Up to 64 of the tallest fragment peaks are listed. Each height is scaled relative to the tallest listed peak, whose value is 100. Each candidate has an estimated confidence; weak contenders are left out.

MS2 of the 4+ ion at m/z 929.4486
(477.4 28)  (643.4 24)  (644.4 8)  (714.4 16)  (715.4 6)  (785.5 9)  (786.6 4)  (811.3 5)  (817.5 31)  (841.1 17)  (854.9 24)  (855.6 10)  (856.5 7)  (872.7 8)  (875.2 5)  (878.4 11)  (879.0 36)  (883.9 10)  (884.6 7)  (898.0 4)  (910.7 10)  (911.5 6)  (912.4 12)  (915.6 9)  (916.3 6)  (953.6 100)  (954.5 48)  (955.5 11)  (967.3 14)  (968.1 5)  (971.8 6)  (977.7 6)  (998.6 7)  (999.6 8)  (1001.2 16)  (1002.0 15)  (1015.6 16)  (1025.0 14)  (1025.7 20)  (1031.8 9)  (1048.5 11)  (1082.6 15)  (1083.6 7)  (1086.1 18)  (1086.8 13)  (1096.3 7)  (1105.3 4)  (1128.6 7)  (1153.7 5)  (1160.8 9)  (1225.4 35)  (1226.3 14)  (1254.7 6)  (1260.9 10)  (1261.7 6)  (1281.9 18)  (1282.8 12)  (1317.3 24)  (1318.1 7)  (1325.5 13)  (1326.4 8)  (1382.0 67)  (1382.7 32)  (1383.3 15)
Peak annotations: 643.4 -> y7, 714.4 -> y8 +A, 785.5 -> y9 +A, 953.6 -> y11 +PA, 477.4 -> y11(2+), 1082.6 -> y12 +E, 1153.7 -> y13 +A, 910.7 -> b16(2+), 967.3 -> b17(2+) +I, 1031.8 -> b18(2+) +E, 1096.3 -> b19(2+) +E, 1160.8 -> b20(2+) +E, 1225.4 -> b21(2+) +E, 817.5 -> b21(3+), 1281.9 -> b22(2+) +L, 854.9 -> b22(3+), 1317.3 -> b23(2+) +A, 1382.0 -> b24(2+) +E, 1025.0 -> b28(3+), 644.4 -> y7 isotope, 715.4 -> y8 isotope, 786.6 -> y9 isotope, 954.5 -> y11 isotope, 1083.6 -> y12 isotope
Candidates, best first:
- ISMNLHGLTHVEQC[Carbamidomethyl]QAIEEEELAEPAAAPAAADAK 90%
Matched intensity: 55%
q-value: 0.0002
Species: Chlamydomonas reinhardtii
Measured neutral mass: 3713.765 Da
Stretches of unproven order: I1-A16, P25-A26, P29-K35

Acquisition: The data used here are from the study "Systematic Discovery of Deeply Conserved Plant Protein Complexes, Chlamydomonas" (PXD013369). The sample analysed here came from Chlamydomonas reinhardtii. Sample details: run type: fraction series; material: whole cells; fraction: 50. Digestion enzyme: trypsin. Method used for fragmentation: CID. Fragments were measured at unit resolution, so match them within 0.5 m/z.